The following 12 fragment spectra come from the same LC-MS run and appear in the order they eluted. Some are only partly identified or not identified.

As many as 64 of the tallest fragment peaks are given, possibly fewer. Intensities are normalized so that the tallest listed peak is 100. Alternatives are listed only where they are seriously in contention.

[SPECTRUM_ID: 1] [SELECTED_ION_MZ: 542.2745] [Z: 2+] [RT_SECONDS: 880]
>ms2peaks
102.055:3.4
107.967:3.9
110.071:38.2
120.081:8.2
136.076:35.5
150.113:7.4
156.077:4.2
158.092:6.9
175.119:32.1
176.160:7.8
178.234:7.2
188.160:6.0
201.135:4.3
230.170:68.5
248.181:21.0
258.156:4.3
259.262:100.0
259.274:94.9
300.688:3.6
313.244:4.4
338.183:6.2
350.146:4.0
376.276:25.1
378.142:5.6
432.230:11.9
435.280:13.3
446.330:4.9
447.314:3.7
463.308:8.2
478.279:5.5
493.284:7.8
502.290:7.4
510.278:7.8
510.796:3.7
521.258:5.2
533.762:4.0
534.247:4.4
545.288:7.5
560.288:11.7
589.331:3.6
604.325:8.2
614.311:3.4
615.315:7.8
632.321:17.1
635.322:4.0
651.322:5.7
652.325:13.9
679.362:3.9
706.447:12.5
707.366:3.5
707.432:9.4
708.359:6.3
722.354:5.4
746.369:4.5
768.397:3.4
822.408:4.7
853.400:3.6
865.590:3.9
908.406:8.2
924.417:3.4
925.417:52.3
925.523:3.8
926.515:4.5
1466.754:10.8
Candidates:
  [+229.1629]-SDQFNSR at M+1, toss-up
Precursor neutral mass: 1082.534 Da (M+1 peak)
Interpreted peaks:
* 120.081 = Imm-F
* 158.092 = y1-NH3
* 175.119 = y1
* 230.170 = tag ion
* 432.230 = b2
* 560.288 = b3
* 651.322 = y5
* 652.325 = y5 M+1

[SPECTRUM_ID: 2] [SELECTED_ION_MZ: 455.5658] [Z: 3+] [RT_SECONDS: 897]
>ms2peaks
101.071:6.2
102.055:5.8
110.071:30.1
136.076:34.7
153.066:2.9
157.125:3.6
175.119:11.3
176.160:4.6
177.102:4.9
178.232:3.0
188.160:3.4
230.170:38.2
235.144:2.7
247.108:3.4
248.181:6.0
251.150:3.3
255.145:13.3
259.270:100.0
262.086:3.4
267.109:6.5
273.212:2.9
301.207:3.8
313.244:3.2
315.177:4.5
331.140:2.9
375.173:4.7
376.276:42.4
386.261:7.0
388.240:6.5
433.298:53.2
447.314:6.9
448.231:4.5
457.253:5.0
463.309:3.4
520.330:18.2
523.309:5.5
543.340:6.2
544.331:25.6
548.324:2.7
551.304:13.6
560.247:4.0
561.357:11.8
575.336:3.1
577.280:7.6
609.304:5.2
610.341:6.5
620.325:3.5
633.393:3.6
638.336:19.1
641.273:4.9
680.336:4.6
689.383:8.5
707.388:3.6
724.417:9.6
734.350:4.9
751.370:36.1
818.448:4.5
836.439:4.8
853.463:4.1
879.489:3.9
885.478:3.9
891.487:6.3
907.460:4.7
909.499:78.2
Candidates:
  M[+15.9949]NIHEYQGK[+229.1629], near certain
Molecular formula: C56[13C]4H94N15[15N]O18S; Calculated monoisotopic mass: 1363.6757 Da; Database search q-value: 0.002; Precursor neutral mass: 1363.676 Da; Order not shown by the fragments: M1-N2
Interpreted peaks:
* 101.071 = Imm-Q
* 102.055 = Imm-E
* 110.071 = Imm-H
* 136.076 = Imm-Y
* 230.170 = tag ion
* 262.086 = b2
* 375.173 = b3
* 376.276 = y1
* 433.298 = y2
* 448.231 = b4-CH4SO
* 544.331 = y3-NH3
* 561.357 = y3
* 641.273 = b5
* 707.388 = y4-NH3
* 724.417 = y4
* 836.439 = y5-NH3
* 853.463 = y5

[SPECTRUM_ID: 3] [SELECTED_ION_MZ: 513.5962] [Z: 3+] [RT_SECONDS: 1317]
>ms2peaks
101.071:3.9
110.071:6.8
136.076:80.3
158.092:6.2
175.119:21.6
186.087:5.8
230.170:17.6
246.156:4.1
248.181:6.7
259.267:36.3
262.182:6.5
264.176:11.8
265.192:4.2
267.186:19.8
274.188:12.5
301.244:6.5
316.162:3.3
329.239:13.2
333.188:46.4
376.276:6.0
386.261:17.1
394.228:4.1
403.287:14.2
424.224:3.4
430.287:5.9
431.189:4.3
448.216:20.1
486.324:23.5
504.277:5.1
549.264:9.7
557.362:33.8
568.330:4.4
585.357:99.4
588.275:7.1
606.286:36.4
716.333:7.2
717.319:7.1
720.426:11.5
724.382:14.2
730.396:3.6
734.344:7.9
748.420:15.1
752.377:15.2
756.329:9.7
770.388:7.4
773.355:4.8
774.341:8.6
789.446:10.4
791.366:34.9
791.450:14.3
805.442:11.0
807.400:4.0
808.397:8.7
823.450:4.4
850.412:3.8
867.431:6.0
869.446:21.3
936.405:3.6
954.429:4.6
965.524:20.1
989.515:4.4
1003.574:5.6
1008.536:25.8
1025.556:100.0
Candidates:
  [+229.1629]-VGQAYGQGTN[+0.9840]SAR, near certain
Molecular formula: C61[13C]4H104N19[15N]O23; Calculated monoisotopic mass: 1537.7688 Da; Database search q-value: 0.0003; Precursor neutral mass: 1537.767 Da; Order not shown by the fragments: Q3-A4
Interpreted peaks:
* 101.071 = Imm-Q
* 136.076 = Imm-Y
* 158.092 = y1-NH3
* 175.119 = y1
* 186.087 = int. GQ
* 230.170 = tag ion
* 246.156 = y2
* 301.244 = a1
* 316.162 = y3-NH3
* 329.239 = b1
* 333.188 = y3
* 386.261 = b2
* 431.189 = y4-NH3
* 448.216 = y4
* 486.324 = a3
* 549.264 = y5
* 557.362 = a4
* 568.330 = b4-NH3
* 585.357 = b4
* 588.275 = y6-H2O
* 606.286 = y6
* 716.333 = y7-H2O
* 717.319 = y7-NH3
* 720.426 = a5
* 734.344 = y7
* 748.420 = b5
* 773.355 = y8-H2O
* 774.341 = y8-NH3
* 791.366 = y8
* 805.442 = b6
* 954.429 = y9

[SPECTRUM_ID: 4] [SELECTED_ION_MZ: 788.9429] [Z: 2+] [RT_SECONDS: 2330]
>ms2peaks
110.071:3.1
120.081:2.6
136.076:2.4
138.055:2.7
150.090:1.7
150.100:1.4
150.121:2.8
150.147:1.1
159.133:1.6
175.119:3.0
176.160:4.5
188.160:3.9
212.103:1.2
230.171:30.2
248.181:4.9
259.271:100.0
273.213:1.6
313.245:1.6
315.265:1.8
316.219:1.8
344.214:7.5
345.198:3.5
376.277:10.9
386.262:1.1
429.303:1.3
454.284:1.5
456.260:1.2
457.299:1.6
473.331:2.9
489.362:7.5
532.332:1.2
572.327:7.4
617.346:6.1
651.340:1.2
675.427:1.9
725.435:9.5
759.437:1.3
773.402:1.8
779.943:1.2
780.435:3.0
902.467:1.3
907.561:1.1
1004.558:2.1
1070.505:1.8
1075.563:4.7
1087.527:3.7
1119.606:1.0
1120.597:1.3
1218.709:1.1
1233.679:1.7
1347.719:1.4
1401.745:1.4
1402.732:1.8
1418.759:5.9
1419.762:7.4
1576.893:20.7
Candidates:
  [+229.1629]-NIDSNQADLK[+229.1629] at M+1, near certain
Molecular formula: C61[13C]8H116N16[15N]2O23; Calculated monoisotopic mass: 1574.8670 Da; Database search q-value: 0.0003; Precursor neutral mass: 1575.871 Da (M+1 peak); Order not shown by the fragments: S4-N5, A7-D8
Interpreted peaks:
* 230.171 = tag ion
* 316.219 = a1
* 344.214 = b1
* 376.277 = y1
* 429.303 = a2
* 457.299 = b2
* 489.362 = y2
* 572.327 = b3
* 675.427 = y4
* 773.402 = b5
* 1004.558 = y7
* 1070.505 = b8-NH3
* 1087.527 = b8

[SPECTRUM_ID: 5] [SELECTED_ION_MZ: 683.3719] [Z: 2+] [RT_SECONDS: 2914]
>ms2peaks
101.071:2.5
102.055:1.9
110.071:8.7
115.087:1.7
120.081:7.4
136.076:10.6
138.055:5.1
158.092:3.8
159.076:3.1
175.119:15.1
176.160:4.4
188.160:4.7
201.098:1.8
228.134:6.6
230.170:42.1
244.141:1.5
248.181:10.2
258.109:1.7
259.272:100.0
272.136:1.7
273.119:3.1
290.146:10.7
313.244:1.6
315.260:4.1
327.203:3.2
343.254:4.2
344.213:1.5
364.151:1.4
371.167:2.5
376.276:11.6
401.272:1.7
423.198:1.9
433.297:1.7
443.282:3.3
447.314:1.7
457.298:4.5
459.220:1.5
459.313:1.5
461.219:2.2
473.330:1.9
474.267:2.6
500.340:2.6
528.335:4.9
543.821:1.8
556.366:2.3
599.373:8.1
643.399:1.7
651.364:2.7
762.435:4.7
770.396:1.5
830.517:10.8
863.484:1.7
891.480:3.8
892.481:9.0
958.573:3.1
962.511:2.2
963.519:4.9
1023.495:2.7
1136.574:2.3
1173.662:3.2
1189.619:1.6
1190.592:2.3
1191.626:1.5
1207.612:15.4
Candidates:
  [+229.1629]-LNAAYEAIDR at M+1, near certain
Molecular formula: C57[13C]4H98N15[15N]O19; Calculated monoisotopic mass: 1363.7299 Da; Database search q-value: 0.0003; Precursor neutral mass: 1364.729 Da (M+1 peak); Order not shown by the fragments: none
Interpreted peaks:
* 102.055 = Imm-E
* 136.076 = Imm-Y
* 158.092 = y1-NH3
* 175.119 = y1
* 230.170 = tag ion
* 272.136 = y2-H2O
* 273.119 = y2-NH3
* 290.146 = y2
* 315.260 = a1
* 343.254 = b1
* 364.151 = int. AYE
* 457.298 = b2
* 474.267 = y4
* 500.340 = a3
* 528.335 = b3
* 599.373 = b4
* 762.435 = b5
* 863.484 = a6
* 891.480 = b6
* 892.481 = b6 M+1
* 962.511 = b7
* 963.519 = b7 M+1

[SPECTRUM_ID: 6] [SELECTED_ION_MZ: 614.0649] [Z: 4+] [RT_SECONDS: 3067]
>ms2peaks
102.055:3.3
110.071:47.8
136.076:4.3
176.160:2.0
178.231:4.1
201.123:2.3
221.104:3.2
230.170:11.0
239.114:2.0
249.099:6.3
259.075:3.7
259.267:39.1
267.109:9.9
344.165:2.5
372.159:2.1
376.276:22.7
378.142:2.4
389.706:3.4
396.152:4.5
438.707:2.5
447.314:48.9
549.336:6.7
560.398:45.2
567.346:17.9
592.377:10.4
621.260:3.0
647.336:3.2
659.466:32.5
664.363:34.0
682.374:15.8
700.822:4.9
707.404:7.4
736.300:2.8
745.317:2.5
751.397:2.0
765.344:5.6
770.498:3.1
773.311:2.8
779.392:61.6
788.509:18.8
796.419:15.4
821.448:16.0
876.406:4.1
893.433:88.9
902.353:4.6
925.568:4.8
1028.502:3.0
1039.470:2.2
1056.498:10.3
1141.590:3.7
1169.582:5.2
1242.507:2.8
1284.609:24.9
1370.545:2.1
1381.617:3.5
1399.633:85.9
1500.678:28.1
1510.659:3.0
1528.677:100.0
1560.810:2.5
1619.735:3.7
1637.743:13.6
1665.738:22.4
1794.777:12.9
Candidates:
  [+229.1629]-YRDNN[+0.9840]YLDDEHEVIAK[+229.1629], toss-up
  [+229.1629]-YRDN[+0.9840]NYLDDEHEVIAK[+229.1629], toss-up
The peaks do not settle the modification site.
Precursor neutral mass: 2452.230 Da
Interpreted peaks, assuming the first:
* 102.055 = Imm-E
* 110.071 = Imm-H
* 136.076 = Imm-Y
* 230.170 = tag ion
* 239.114 = int. EH-CO
* 249.099 = int. EH-H2O
* 267.109 = int. EH
* 376.276 = y1
* 378.142 = int. EHE-H2O
* 389.706 = b4^2+
* 396.152 = int. EHE
* 438.707 = b5-NH3^2+
* 447.314 = y2
* 549.336 = b2
* 560.398 = y3
* 647.336 = b3-NH3
* 659.466 = y4
* 664.363 = b3
* 770.498 = y5-H2O
* 788.509 = y5
* 876.406 = b5-NH3
* 893.433 = b5
* 925.568 = y6
* 1028.502 = a6
* 1056.498 = b6
* 1141.590 = a7
* 1169.582 = b7
* 1284.609 = b8
* 1381.617 = b9-H2O
* 1399.633 = b9
* 1500.678 = a10
* 1510.659 = b10-H2O
* 1528.677 = b10
* 1560.810 = y11
* 1637.743 = a11
* 1665.738 = b11
* 1794.777 = b12

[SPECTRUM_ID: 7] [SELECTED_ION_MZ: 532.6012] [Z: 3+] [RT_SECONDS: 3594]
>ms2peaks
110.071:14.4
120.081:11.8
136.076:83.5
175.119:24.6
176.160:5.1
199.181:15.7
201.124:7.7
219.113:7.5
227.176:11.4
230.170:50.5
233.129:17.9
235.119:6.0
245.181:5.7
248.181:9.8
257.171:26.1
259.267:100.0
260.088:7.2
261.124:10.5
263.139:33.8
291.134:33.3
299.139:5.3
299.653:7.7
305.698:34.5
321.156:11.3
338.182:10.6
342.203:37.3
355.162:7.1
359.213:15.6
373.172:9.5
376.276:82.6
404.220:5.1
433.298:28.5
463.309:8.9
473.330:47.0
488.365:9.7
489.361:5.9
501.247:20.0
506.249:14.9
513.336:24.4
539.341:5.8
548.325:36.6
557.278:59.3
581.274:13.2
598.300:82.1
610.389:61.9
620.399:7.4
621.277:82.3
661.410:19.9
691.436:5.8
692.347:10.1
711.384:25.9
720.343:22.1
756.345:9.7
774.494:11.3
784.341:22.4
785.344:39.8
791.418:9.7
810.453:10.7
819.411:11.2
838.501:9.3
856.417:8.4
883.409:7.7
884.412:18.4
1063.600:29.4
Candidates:
  [+229.1629]-EM[+15.9949]DYVLPYYR at M+2, near certain
Molecular formula: C71[13C]4H109N14[15N]O21S; Calculated monoisotopic mass: 1592.7748 Da; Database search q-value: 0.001; Precursor neutral mass: 1594.782 Da (M+2 peak); Order not shown by the fragments: none
Interpreted peaks:
* 136.076 = Imm-Y
* 175.119 = y1
* 230.170 = tag ion
* 299.653 = y4^2+
* 321.156 = y2-NH3
* 338.182 = y2
* 359.213 = b1
* 501.247 = y3
* 506.249 = b2
* 557.278 = b3-CH4SO
* 581.274 = y4-NH3
* 598.300 = y4
* 621.277 = b3
* 711.384 = y5
* 720.343 = b4-CH4SO
* 756.345 = a4
* 784.341 = b4
* 785.344 = b4 M+1
* 810.453 = y6
* 819.411 = b5-CH4SO
* 883.409 = b5
* 884.412 = b5 M+1

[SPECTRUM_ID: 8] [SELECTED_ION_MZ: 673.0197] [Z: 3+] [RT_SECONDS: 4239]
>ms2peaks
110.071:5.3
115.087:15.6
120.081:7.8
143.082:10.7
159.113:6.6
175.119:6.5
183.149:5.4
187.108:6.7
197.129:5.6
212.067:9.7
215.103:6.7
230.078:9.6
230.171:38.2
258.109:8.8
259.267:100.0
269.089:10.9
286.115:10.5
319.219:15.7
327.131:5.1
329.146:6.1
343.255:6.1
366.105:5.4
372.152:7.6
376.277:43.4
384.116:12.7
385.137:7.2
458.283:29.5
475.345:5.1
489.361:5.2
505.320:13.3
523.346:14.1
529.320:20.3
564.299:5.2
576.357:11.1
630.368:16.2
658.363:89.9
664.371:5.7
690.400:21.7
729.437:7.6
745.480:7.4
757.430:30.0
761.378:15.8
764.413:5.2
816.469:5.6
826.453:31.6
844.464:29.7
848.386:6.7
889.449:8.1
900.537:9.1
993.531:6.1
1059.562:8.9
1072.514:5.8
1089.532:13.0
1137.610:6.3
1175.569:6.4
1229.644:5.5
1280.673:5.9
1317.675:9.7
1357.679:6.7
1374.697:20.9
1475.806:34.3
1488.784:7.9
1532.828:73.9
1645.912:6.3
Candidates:
  [+229.1629]-DITSDQLN[+0.9840]DM[+15.9949]IFK[+229.1629] at M+2, toss-up
Precursor neutral mass: 2016.037 Da (M+2 peak)
Interpreted peaks:
* 120.081 = Imm-F
* 230.171 = tag ion
* 376.277 = y1
* 458.283 = b2
* 523.346 = y2
* 889.449 = b6

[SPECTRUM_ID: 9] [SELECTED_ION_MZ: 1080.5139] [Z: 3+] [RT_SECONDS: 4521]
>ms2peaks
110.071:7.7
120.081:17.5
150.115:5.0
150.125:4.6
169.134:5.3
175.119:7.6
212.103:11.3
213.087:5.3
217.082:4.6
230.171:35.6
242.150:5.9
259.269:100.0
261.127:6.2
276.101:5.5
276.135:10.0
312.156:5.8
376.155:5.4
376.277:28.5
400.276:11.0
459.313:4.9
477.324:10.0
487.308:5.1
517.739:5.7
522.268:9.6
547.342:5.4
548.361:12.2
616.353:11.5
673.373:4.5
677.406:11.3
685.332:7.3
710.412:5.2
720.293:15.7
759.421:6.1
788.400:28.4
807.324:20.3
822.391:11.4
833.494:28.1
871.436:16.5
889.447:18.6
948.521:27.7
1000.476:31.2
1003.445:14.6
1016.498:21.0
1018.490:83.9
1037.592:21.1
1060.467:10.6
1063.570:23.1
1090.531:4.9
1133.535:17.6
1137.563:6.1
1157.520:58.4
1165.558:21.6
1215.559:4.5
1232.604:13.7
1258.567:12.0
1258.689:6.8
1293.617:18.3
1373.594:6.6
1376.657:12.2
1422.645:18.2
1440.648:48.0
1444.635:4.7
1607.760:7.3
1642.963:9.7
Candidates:
  [+229.1629]-AVSEGDTEFQM[+15.9949]LAVAADTPGPVSPC[+57.0215]GAC[+57.0215]R at M+1, near certain
Molecular formula: C132[13C]4H217N36[15N]O48S3; Calculated monoisotopic mass: 3237.4943 Da; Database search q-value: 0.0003; Precursor neutral mass: 3238.520 Da (M+1 peak); Order not shown by the fragments: A1-V2, L12-A15, P21-V22, P24-C28
Interpreted peaks:
* 120.081 = Imm-F
* 175.119 = y1
* 217.082 = int. SE
* 230.171 = tag ion
* 242.150 = int. AVA
* 261.127 = int. M[+15.9949]L
* 276.101 = int. QM[+15.9949]
* 276.135 = int. FQ
* 400.276 = b2
* 459.313 = a3
* 487.308 = b3
* 616.353 = b4
* 673.373 = b5
* 720.293 = y6
* 788.400 = b6
* 807.324 = y7
* 871.436 = b7-H2O
* 889.447 = b7
* 1000.476 = b8-H2O
* 1003.445 = y9
* 1018.490 = b8
* 1060.467 = y10
* 1137.563 = a9
* 1157.520 = y11
* 1165.558 = b9
* 1258.567 = y12
* 1293.617 = b10
* 1373.594 = y13
* 1376.657 = b11-CH4SO
* 1422.645 = b11-H2O
* 1440.648 = b11
* 1444.635 = y14
* 1607.760 = b13-NH3

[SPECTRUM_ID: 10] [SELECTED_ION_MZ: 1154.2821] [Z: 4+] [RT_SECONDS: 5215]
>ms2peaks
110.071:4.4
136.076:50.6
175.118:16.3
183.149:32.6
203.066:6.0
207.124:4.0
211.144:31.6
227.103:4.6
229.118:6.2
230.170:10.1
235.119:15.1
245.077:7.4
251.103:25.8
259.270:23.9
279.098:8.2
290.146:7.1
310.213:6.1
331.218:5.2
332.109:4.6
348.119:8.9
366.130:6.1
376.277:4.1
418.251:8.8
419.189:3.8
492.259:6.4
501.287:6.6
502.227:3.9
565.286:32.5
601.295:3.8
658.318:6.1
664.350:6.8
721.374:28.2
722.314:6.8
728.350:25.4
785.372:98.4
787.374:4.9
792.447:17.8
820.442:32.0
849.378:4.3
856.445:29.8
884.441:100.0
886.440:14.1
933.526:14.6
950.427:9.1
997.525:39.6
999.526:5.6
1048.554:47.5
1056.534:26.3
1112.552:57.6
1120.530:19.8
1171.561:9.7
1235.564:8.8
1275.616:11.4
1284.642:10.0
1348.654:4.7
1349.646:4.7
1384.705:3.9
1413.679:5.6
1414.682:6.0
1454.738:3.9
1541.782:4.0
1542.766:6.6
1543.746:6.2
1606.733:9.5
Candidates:
  [+229.1629]-TSM[+15.9949]YGVLDYSDEPLVSTDYNTNPHSAVIDGLTTM[+31.9898]VMEDR, long shot
  [+229.1629]-TSM[+15.9949]YGVLDYSDEPLVSTDYNTNPHSAVIDGLTTMVM[+31.9898]EDR, long shot
The peaks do not settle the modification site.
Precursor neutral mass: 4613.099 Da
Interpreted peaks, assuming the first:
* 110.071 = Imm-H
* 136.076 = Imm-Y
* 175.118 = y1
* 183.149 = int. PL-CO
* 203.066 = int. SD
* 207.124 = int. PH-CO
* 211.144 = int. PL
* 227.103 = int. EP
* 229.118 = int. LD
* 230.170 = tag ion
* 235.119 = int. PH
* 245.077 = int. DE
* 251.103 = int. YS
* 279.098 = int. DY
* 290.146 = y2
* 310.213 = int. PLV
* 331.218 = b1
* 332.109 = int. SDE
* 348.119 = int. DYS-H2O
* 366.130 = int. DYS
* 418.251 = b2
* 419.189 = y3
* 492.259 = int. PHSAV
* 501.287 = b3-CH4SO
* 565.286 = b3
* 664.350 = b4-CH4SO
* 721.374 = b5-CH4SO
* 728.350 = b4
* 785.372 = b5
* 820.442 = b6-CH4SO
* 856.445 = a6
* 884.441 = b6
* 933.526 = b7-CH4SO
* 997.525 = b7
* 1048.554 = b8-CH4SO
* 1112.552 = b8
* 1275.616 = b9
* 1413.679 = b11-CH4SO
* 1414.682 = b11-CH4SO M+1

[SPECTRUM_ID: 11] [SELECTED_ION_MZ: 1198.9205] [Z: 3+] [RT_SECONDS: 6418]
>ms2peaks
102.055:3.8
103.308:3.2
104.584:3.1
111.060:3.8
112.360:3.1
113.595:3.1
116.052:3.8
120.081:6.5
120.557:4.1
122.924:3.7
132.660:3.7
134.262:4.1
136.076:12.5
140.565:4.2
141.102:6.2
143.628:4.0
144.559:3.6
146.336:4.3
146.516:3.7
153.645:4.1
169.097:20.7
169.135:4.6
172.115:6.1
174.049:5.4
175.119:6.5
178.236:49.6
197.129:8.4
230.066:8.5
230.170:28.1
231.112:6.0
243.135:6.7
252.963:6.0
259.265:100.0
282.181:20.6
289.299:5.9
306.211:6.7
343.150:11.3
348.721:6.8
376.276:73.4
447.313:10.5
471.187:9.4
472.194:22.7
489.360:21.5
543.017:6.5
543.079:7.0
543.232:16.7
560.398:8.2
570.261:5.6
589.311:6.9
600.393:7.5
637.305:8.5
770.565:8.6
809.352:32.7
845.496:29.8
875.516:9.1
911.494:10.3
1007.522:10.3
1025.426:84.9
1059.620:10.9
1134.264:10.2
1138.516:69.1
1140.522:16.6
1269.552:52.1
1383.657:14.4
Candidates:
  [+229.1629]-YEDGDTDLMIPAIVTDEEYATISDM[+15.9949]AIK[+229.1629] at M+1, very likely
Molecular formula: C151[13C]8H251N31[15N]2O56S2; Calculated monoisotopic mass: 3592.7458 Da; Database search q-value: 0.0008; Precursor neutral mass: 3593.740 Da (M+1 peak); Order not shown by the fragments: Y1-D3, G4-D5, T6-D7, I10-M25
Interpreted peaks:
* 102.055 = Imm-E
* 136.076 = Imm-Y
* 230.170 = tag ion
* 282.181 = int. IPA
* 376.276 = y1
* 489.360 = y2
* 560.398 = y3
* 637.305 = b3
* 809.352 = b5
* 845.496 = y6-CH4SO
* 1025.426 = b7
* 1059.620 = y8-CH4SO
* 1138.516 = b8
* 1269.552 = b9

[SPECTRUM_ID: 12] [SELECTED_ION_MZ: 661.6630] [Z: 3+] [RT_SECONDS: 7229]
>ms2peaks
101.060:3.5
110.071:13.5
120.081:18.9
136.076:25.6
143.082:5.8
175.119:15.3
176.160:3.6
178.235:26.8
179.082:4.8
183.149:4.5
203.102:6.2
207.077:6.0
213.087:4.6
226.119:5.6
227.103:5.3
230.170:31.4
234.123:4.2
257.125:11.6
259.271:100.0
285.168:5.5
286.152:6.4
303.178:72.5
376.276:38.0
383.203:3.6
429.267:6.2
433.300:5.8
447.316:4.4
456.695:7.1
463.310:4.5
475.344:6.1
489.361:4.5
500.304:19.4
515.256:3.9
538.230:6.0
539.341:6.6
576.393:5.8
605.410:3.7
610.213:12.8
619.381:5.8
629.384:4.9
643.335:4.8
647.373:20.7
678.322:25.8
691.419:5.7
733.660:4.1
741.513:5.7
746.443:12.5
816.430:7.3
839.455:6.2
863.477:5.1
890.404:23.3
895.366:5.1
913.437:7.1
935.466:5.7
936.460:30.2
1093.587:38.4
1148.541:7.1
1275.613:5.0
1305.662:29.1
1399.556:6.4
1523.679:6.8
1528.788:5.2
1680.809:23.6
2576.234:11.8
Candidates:
  [+229.1629]-AGAAFVPIDPDYPDQR plus a sodium ion in place of a proton (+21.982 Da), site not determined, very likely
Precursor neutral mass: 1981.967 Da
Interpreted peaks:
* 120.081 = Imm-F
* 136.076 = Imm-Y
* 143.082 = int. AA
* 175.119 = y1
* 213.087 = int. PD
* 230.170 = tag ion
* 285.168 = y2-H2O
* 286.152 = y2-NH3
* 303.178 = y2
* 429.267 = b3
* 500.304 = b4
* 515.256 = y4
* 619.381 = a5
* 647.373 = b5
* 678.322 = y5
* 746.443 = b6
* 890.404 = y7
* 1093.587 = b9
* 1305.662 = b11
* 1680.809 = b14

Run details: The sample material stems from Bacillus subtilis PY79. Peptides were produced with trypsin as the protease. Source instrument: Orbitrap Fusion.